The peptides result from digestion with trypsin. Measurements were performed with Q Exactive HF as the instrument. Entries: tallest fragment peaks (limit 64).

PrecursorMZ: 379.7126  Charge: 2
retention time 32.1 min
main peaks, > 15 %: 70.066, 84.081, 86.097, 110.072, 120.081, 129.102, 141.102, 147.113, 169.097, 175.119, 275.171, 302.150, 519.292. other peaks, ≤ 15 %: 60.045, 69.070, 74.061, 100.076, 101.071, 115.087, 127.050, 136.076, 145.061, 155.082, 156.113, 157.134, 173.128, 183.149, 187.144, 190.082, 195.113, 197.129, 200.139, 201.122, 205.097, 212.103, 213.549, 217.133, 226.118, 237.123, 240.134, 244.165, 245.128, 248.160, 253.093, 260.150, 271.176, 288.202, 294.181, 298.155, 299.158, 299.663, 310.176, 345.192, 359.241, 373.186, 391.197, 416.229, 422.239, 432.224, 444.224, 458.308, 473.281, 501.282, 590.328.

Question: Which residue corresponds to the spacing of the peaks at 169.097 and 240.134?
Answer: The separation is 71.037, consistent with alanine (A) at residue mass 71.037.

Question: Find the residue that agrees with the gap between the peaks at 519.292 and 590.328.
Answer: Subtraction gives 71.036, which matches the residue mass of alanine (A) (71.037).

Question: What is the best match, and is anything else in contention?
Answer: APAPFGAK
Estimated probability: 98%

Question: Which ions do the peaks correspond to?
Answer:
- y1, 147.113
- y3, 275.171
- y4, 422.239
- y5, 519.292
- y5^2, 260.150
- y6, 590.328
- b2, 169.097
- b3, 240.134
- y1-18, 129.102
- y2-18, 200.139
- y2-17, 201.122
- a2, 141.102
- FG internal, 205.097
- PF-28 internal, 217.133
- PF internal, 245.128
- PFG internal, 302.150
- APFG internal, 373.186
- Imm-P, 70.066
- Imm-K-17, 84.081
- Imm-F, 120.081

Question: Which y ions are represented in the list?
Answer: y1, y3, y4, y5 and y6.